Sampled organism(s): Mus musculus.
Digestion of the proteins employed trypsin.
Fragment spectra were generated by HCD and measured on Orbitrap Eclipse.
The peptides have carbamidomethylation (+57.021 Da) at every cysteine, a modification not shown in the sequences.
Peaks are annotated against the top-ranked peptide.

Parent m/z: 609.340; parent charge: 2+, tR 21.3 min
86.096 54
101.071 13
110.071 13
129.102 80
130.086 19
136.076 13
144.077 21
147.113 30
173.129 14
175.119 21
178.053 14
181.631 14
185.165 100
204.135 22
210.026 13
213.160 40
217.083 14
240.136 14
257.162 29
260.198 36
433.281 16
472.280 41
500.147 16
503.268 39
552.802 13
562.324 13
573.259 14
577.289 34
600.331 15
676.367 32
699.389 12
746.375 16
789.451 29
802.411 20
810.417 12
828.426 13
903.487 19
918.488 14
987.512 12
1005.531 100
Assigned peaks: y(9) 1005.53 | a(2) 185.17 | y(1)-H2O 129.10 | Imm-L/I 86.10 | b(2) 213.16 | y(9) 2+ 503.27 | y(6) 676.37 | y(1) 147.11 | y(7) 789.45 | y(2) 204.14 | y(1)-NH3 130.09 | y(4) 433.28 | parent-H2O 2+ 600.33 | SE internal 217.08 | y(8) 918.49 | y(10) 2+ 552.80 | y(5) 562.32 | y(9)-H2O 987.51
Leading candidate: LVSELNEKTGK
Assignment confidence: 99%
Mods: none | Molecular formula: C52H92N14O19 | Calculated monoisotopic mass: 1216.6663 Da | Cleavages seen: 9 of 10 | Precursor neutral mass: 1216.665 Da